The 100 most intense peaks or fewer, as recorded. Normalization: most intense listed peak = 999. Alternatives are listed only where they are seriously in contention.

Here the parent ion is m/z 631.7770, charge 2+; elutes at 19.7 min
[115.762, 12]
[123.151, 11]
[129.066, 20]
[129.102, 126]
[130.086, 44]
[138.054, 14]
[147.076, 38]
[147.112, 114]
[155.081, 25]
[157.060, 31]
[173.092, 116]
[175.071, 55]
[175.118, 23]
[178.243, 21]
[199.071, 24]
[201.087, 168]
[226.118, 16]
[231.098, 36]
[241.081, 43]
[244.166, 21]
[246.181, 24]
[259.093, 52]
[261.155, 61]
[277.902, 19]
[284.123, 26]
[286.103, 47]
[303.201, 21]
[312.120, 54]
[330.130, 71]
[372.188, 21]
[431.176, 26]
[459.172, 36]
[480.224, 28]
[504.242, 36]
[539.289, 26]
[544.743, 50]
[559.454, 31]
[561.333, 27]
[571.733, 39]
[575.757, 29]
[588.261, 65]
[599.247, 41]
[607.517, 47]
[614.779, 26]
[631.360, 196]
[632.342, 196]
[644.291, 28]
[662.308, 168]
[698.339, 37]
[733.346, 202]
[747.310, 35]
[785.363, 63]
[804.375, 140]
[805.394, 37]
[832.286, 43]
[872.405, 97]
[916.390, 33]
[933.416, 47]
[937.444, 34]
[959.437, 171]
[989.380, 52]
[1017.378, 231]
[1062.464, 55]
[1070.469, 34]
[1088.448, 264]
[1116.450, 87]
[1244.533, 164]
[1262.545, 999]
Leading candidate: AEEEAAGTNENK 99%
Modifications: none
Elemental formula: C49H79N15O24
Calculated mass: 1261.5422 Da
Explained intensity: 56%
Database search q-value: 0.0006
From protein: Uncharacterized protein (g.19902, A0A1B6FVL1)
Observed mass: 1261.539 Da
Residues whose order the peaks leave open: A1-E2, G7-T8, N9-E10
Peak annotations:
y1-H2O	129.102
y1-NH3	130.086
y1	147.112
a2	173.092
b2	201.087
y2	261.155
b3-H2O	312.120
b3	330.130
y3-H2O	372.188
a4	431.176
b4	459.172
y4	504.242
y5-NH3	588.261
y6-H2O	644.291
y6	662.308
y7	733.346
y8	804.375
y9-NH3	916.390
y9	933.416
y10	1062.464
a11	1088.448
b11	1116.450
precursor	1262.545

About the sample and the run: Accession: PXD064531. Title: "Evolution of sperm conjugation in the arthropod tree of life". Experimental condition: organism: Cuerna striata; material: spermatostyles (pooled from several males); extract: SDS-PAGE gel slice, in-gel tryptic digest; fraction: gel slice 3. The proteins had been digested by trypsin. Spectra from Orbitrap Fusion Lumos.